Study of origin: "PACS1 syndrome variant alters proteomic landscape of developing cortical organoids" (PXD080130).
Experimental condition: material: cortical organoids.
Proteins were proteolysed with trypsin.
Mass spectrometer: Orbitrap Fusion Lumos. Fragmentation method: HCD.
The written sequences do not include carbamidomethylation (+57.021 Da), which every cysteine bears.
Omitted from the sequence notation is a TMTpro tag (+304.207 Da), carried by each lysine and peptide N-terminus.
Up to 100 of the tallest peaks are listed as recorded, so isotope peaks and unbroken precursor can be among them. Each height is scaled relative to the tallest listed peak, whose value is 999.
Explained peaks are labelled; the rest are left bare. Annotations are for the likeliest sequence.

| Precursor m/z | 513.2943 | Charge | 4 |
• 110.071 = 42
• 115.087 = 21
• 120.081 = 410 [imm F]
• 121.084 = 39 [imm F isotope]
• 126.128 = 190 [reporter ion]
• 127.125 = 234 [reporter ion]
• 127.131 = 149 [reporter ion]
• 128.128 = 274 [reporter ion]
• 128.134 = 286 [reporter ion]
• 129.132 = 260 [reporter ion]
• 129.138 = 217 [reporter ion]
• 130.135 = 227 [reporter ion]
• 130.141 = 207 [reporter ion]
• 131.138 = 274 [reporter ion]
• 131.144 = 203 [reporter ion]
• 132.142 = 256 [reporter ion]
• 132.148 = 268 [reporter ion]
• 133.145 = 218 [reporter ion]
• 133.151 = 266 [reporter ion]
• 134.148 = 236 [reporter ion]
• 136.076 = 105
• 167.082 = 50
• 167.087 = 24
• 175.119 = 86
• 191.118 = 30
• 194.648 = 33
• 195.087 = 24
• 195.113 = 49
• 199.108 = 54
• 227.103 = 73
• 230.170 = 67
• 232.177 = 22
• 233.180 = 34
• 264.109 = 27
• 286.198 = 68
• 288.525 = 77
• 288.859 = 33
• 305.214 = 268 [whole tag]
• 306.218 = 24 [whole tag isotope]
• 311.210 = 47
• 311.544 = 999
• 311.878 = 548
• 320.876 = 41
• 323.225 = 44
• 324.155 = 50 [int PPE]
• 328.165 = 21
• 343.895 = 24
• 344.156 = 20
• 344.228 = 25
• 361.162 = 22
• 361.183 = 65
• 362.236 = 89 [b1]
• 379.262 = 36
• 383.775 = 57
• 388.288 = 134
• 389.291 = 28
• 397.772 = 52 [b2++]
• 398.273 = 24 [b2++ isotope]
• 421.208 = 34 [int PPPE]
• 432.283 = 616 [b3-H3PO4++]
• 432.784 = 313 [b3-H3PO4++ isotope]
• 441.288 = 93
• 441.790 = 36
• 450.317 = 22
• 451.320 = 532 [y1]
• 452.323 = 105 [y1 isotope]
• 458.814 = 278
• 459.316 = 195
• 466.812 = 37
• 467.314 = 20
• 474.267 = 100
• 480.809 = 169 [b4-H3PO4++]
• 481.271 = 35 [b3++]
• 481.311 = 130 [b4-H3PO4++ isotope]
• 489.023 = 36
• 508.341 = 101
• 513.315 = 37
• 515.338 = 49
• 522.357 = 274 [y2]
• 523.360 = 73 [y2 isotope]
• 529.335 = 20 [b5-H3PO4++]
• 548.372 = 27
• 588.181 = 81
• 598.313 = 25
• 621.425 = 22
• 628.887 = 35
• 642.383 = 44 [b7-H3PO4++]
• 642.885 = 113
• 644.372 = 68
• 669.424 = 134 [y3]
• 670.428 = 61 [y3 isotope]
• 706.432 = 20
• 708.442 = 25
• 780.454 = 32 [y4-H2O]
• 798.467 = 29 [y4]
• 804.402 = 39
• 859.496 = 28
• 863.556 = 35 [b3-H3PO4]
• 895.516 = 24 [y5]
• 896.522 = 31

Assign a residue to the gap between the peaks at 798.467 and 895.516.
The two peaks differ by 97.049; this matches proline (P), residue mass 97.053.

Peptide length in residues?
A total of 10 residues.

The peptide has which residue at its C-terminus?
Lysine, symbol K.

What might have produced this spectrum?
GKS[+79.9663]PPPEFAK
Confidence in the match: 0.99

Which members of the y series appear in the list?
y1, y2, y3, y4 and y5.

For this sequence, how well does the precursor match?
By calculation the m/z is 513.2943, which means an error of 0.0 ppm.

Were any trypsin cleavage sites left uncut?
The sequence shows 1: after K2.